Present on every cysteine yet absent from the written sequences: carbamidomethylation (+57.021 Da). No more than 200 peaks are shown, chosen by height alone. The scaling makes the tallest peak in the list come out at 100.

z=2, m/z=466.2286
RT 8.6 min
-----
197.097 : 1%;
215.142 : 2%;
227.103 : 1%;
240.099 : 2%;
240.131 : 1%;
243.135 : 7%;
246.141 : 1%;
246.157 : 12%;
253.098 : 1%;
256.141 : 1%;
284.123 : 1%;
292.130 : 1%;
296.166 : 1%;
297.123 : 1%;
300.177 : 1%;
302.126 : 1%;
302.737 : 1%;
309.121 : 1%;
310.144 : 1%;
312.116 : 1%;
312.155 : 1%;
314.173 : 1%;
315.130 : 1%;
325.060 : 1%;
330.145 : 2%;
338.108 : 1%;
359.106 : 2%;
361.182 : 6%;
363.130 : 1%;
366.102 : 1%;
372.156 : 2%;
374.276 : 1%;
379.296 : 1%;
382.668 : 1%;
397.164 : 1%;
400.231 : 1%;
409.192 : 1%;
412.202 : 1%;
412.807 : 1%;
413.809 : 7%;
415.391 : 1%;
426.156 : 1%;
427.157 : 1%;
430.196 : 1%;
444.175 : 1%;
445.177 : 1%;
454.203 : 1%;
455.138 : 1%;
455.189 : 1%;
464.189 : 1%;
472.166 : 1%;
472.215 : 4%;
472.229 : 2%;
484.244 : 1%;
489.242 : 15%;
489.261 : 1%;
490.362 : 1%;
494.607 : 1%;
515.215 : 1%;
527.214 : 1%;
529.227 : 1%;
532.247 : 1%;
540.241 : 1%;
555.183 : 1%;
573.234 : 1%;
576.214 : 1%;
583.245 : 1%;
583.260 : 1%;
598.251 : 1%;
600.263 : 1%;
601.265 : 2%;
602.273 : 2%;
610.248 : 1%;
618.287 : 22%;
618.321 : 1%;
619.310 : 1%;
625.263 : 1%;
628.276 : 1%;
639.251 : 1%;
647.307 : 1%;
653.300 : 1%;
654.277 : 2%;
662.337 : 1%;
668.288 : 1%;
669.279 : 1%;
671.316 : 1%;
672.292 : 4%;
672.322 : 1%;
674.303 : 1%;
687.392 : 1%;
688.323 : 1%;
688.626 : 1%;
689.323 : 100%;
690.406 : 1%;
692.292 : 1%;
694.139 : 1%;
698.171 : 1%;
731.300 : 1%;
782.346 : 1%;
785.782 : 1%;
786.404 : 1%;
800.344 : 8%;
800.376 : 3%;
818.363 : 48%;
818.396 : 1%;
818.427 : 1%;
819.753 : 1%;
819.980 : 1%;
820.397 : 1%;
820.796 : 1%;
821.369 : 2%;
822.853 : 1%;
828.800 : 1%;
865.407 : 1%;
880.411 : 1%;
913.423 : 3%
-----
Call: IEAEQDAR, probability 99%
Molecular formula: C37H62N12O16
Error: +2.1 ppm
Matched intensity: 72%
Protein: Transcription termination/antitermination protein NusA (nusA, Q57AA2)
Location: 421-428
Observed mass: 930.443 Da
Order taken from the database: A7-R8
Ion assignments: [(689.323, "y6+"), (818.363, "y7+"), (618.287, "y5+"), (489.242, "y4+"), (246.157, "y2+"), (800.344, "y7-H2O+"), (243.135, "b2+"), (361.182, "y3+"), (672.292, "y6-NH3+"), (472.215, "y4-NH3+"), (215.142, "a2+"), (601.265, "y5-NH3+"), (602.273, "y5-NH3+ M+1"), (668.288, "b6-H2O+"), (314.173, "b3+"), (315.130, "int(QDA)"), (669.279, "b6-NH3+"), (671.316, "y6-H2O+"), (296.166, "b3-H2O+"), (444.175, "int(AEQD)")]

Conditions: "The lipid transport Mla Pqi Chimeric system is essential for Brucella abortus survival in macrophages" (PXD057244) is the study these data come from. Sample origin: Brucella abortus. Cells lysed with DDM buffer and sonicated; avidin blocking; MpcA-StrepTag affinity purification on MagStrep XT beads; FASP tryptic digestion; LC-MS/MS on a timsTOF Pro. Recorded for this sample: material: cell lysate; extract: Strep-tag affinity pull-down of MpcA (MagStrep XT beads). Proteins were cut into peptides with trypsin. The instrument in this experiment was timsTOF Pro.